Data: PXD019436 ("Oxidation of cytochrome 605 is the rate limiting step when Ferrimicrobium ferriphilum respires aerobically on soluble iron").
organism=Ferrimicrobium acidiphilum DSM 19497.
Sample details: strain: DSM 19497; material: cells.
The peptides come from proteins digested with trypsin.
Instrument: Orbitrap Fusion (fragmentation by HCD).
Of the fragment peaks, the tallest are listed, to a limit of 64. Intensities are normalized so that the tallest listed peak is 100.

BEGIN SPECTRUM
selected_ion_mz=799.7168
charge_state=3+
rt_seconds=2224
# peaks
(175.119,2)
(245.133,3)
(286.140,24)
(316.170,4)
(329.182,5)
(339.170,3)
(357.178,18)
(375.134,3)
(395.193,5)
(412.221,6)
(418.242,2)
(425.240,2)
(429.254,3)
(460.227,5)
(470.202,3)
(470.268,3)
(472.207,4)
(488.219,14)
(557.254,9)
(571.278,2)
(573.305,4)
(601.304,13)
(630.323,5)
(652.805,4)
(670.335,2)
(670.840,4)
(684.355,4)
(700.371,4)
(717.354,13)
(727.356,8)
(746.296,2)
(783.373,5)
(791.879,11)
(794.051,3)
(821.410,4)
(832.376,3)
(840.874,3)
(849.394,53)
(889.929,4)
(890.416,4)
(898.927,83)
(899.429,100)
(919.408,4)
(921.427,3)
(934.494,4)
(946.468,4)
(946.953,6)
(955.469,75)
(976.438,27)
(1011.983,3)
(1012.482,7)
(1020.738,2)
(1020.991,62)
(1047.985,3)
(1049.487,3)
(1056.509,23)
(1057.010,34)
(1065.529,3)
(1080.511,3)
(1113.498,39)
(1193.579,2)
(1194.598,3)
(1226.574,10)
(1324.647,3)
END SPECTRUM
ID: GDLAMLVDENLIHGSDSPASAER
Probability: 0.99
PTMs: none
Chemical formula: C99H161N29O38S
Theoretical neutral mass: 2396.1278 Da
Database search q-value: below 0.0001
Protein: Nucleoside diphosphate kinase (ndk, A0A0D8FYY3)
Location: 104-126
Order taken from the database: G1-L3, P18-S20, A21-E22
Fragment matches: 175.119 = y(1) | 630.323 = y(6) | 717.354 = y(7) | 832.376 = y(8) | 919.408 = y(9) | 976.438 = y(10) | 1113.498 = y(11) | 557.254 = y(11)(2+) | 1226.574 = y(12) | 670.335 = y(13)(2+) | 727.356 = y(14)(2+) | 791.879 = y(15)(2+) | 849.394 = y(16)(2+) | 898.927 = y(17)(2+) | 955.469 = y(18)(2+) | 1020.991 = y(19)(2+) | 1056.509 = y(20)(2+) | 286.140 = b(3) | 357.178 = b(4) | 488.219 = b(5) | 601.304 = b(6) | 700.371 = b(7) | 1011.983 = b(20)(2+) | 840.874 = y(16)-NH3(2+) | 889.929 = y(17)-H2O(2+) | 890.416 = y(17)-NH3(2+) | 946.468 = y(18)-H2O(2+) | 946.953 = y(18)-NH3(2+) | 1012.482 = y(19)-NH3(2+) | 1047.985 = y(20)-NH3(2+) | 339.170 = b(4)-H2O | 329.182 = a(4) | 460.227 = a(5) | 573.305 = a(6) | 794.051 = precursor-NH3(3+) | 245.133 = internal ML | 316.170 = internal LAM | 429.254 = internal LAML | 472.207 = internal DENL | 670.840 = y(13)(2+) iso1 | 899.429 = y(17)(2+) iso1 | 1057.010 = y(20)(2+) iso1